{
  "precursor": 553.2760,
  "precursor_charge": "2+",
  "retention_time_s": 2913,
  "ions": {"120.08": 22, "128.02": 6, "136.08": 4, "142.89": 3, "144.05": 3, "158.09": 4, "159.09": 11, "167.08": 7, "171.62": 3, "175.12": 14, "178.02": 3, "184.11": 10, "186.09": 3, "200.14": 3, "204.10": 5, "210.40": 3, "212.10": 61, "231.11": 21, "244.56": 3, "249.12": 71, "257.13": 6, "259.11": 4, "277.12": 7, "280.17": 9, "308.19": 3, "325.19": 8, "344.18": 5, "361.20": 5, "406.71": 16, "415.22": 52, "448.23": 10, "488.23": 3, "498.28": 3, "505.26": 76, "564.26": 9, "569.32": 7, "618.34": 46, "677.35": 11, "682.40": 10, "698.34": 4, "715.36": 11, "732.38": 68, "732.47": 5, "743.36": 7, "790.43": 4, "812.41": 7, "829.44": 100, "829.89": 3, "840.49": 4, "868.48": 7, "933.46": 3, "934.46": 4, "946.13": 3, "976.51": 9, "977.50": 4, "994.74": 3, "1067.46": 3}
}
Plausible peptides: {"EFPNIGSWR": 0.99}
Mods: none; Elemental formula: C51H72N14O14; Calculated monoisotopic mass: 1104.5352 Da; Intensity explained: 78%; Backbone bonds with an ion: 8 of 8; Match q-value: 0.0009
Assignments: imm. F (120.08), y1-NH3 (158.09), imm. W (159.09), y1 (175.12), internal-PN-CO (184.11), internal-PN (212.10), a2 (249.12), b2-H2O (259.11), b2 (277.12), internal-PNI (325.19), y2-NH3 (344.18), y2 (361.20), y7-NH3++ (406.71), y7++ (415.22), y3 (448.23), y4-NH3 (488.23), y4 (505.26), y5 (618.34), y6-NH3 (715.36), y6 (732.38), y7-NH3 (812.41), y7 (829.44), y8 (976.51)

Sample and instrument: Proteolysis: trypsin. Spectra were acquired by HCD fragmentation; the instrument was Orbitrap Exploris 480.